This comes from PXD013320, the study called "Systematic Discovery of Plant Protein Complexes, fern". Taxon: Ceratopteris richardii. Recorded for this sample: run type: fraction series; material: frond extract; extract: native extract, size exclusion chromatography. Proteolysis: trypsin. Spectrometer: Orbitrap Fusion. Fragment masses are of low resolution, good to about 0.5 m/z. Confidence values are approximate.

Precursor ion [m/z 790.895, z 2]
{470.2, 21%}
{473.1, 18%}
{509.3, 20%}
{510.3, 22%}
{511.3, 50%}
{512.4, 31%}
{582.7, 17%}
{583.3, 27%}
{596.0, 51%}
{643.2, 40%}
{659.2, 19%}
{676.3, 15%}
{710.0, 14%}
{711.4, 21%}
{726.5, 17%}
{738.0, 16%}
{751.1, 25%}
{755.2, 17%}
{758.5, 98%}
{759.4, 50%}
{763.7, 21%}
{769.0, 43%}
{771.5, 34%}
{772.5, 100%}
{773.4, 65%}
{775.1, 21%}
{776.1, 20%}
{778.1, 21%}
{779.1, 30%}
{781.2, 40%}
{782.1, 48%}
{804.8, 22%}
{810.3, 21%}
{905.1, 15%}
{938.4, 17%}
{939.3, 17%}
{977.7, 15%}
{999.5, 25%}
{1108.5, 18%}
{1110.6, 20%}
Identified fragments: y(3) +YYK = 473.1, y(5) +GI = 643.2, b(5) = 676.3, b(7) +YV = 938.4, b(9) +GI = 1108.5, b(5)-NH3 = 659.2, prec-H2O^2 = 782.1
Proposed sequence: KWVM[Oxidation]DYVGIYYK
Confidence in the match: probable
Mods: oxidation on M4
Chemical formula: C77H109N15O19S
Calculated mass: 1579.7745 Da
Bond coverage: 3 of 11
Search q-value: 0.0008
From protein: Lipoxygenase (KP509_38G012900, A0A8T2Q1X5)
Location: 680-691
Organism: Ceratopteris richardii
Measured neutral mass: 1579.775 Da
Stretches of unproven order: K1-D5, Y6-V7, G8-I9, Y10-K12